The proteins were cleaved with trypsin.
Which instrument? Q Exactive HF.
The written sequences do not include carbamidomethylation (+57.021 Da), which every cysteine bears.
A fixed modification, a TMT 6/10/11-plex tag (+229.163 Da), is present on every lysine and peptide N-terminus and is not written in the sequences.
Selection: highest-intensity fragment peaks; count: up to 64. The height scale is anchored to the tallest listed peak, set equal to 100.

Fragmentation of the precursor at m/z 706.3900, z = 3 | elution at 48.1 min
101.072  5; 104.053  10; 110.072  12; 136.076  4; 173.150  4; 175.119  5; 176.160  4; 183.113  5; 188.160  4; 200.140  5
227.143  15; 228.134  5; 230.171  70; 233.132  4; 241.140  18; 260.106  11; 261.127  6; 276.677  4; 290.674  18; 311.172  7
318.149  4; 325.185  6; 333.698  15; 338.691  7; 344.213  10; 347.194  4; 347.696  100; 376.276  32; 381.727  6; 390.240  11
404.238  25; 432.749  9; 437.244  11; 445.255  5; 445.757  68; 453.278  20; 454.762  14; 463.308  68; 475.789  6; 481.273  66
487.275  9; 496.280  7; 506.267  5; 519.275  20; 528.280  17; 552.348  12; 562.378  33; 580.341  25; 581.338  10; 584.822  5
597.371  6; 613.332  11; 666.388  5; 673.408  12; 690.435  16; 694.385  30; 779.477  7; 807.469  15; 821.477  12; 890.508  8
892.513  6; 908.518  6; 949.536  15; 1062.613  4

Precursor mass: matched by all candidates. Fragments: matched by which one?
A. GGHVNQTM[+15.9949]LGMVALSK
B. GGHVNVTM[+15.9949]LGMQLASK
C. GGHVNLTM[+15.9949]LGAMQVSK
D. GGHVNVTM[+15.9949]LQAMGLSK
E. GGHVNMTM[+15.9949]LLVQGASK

C; GGHVNLTM[+15.9949]LGAMQVSK. Count of matched b and y ions: 9 for A, 9 for B, 22 for C, 9 for D and 9 for E.

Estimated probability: 0.90
Fragment assignments: 101.072 -> Imm-Q, 104.053 -> Imm-M, 110.072 -> Imm-H, 200.140 -> internal-NL-CO, 228.134 -> internal-NL, 230.171 -> whole tag, 233.132 -> internal-M[+15.9949]L-CO, 241.140 -> b3++, 260.106 -> internal-MQ, 261.127 -> internal-M[+15.9949]L, 290.674 -> b4++, 318.149 -> internal-M[+15.9949]LG, 338.691 -> b5-H2O++, 344.213 -> b2, 347.696 -> b5++, 376.276 -> y1, 404.238 -> b6++, 445.757 -> b7-H2O++, 453.278 -> a3, 454.762 -> b7++, 463.308 -> y2, 481.273 -> b3, 519.275 -> b8-H2O++, 528.280 -> b8++, 552.348 -> a4, 562.378 -> y3, 580.341 -> b4, 584.822 -> b9++, 613.332 -> b10++, 666.388 -> a5, 673.408 -> y4-NH3, 690.435 -> y4, 694.385 -> b5, 779.477 -> a6, 807.469 -> b6, 821.477 -> y5, 890.508 -> b7-H2O, 892.513 -> y6, 908.518 -> b7, 949.536 -> y7, 1062.613 -> y8